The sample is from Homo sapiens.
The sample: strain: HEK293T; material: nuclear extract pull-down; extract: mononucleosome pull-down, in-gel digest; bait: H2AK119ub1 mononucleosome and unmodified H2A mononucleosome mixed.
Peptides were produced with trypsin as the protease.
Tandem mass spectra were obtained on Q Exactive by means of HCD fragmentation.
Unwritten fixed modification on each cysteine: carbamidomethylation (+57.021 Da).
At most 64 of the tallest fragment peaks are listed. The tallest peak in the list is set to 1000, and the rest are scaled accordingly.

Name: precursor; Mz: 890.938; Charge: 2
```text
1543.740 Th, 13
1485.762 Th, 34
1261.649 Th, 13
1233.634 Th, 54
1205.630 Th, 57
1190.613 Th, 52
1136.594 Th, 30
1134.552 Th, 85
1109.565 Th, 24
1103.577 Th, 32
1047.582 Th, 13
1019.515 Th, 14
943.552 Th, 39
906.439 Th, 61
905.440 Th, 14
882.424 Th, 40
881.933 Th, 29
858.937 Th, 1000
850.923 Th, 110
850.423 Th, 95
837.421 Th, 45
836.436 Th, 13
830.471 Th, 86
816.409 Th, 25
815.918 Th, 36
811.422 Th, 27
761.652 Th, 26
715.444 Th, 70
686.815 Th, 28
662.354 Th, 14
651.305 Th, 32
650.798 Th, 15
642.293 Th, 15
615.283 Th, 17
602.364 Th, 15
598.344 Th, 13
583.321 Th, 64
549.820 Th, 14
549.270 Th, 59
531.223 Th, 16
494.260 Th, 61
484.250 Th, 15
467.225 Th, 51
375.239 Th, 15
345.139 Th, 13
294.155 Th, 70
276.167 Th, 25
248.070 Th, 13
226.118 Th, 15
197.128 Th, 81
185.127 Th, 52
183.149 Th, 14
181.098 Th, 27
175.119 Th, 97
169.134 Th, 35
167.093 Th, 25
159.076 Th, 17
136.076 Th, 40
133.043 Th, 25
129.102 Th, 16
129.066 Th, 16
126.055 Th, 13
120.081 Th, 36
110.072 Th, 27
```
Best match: RYNFPVEVEVPM[+15.9949]ER [probable]
Monoisotopic mass: 1779.8614 Da
Matched intensity: 52%
Source protein: DNA-dependent protein kinase catalytic subunit (PRKDC, P78527)
Protein's organism: Homo sapiens
Observed mass: 1779.861 Da
Order not fixed by the main ion series: R1-E7, V8-E9, P11-E13
Peaks accounted for: {"y1": 175.119, "b7": 906.439, "b9": 1134.552, "b10": 1233.634, "y4-CH4SO": 484.250, "y4-NH3": 531.223, "y5-CH4SO": 583.321, "y10-CH4SO": 1136.594, "b8-H2O²⁺": 494.260, "a10": 1205.630, "prec-CH4SO²⁺": 858.937, "prec-H2O²⁺": 881.933, "prec-NH3²⁺": 882.424, "imm. F": 120.081, "imm. Y": 136.076}